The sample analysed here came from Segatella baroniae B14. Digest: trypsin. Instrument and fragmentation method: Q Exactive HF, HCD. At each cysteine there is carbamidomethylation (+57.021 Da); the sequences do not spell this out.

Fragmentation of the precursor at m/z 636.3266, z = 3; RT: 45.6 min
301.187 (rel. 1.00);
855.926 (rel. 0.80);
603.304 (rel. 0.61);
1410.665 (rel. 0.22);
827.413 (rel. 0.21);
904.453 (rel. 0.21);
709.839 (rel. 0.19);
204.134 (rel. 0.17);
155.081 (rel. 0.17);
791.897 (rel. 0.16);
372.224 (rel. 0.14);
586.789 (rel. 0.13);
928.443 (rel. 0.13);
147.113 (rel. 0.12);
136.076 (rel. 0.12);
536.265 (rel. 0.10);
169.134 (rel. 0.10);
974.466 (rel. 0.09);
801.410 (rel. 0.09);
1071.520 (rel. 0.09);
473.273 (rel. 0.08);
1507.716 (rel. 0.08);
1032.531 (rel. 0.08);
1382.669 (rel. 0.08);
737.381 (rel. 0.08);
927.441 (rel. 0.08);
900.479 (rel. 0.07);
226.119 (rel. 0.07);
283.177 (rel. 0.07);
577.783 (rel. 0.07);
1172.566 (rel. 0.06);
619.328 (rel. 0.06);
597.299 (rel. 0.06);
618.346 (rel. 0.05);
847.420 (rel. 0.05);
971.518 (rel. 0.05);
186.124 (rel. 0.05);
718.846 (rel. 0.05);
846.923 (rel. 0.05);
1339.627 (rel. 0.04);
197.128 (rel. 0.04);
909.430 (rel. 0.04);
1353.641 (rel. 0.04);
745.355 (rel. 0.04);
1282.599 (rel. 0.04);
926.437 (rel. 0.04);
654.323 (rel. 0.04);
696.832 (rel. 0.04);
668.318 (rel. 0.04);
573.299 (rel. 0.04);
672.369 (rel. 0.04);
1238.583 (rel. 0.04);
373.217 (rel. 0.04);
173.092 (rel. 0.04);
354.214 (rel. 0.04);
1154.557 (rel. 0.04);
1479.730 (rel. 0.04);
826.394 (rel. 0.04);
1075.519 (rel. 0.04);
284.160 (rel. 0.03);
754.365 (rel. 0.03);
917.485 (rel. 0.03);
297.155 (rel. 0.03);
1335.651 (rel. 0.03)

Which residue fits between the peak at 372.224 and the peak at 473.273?
The gap amounts to 101.049; the matching residue is threonine (T) at residue mass 101.048.

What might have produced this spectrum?
VPGAGVRPYTGDTYTAPGK (very high)

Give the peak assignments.
301.187 = y3, 855.926 = y17++, 603.304 = y18+++, 827.413 = y16++, 904.453 = y18++, 204.134 = y2, 155.081 = internal-PG, 791.897 = y15++, 372.224 = y4, 147.113 = y1, 136.076 = Imm-Y, 169.134 = a2, 473.273 = y5, 737.381 = y7, 226.119 = internal-PGA, 283.177 = y3-H2O, 847.420 = y17-NH3++, 186.124 = y2-H2O, 846.923 = y17-H2O++, 197.128 = b2, 909.430 = y9, 173.092 = internal-TA, 354.214 = y4-H2O, 284.160 = y3-NH3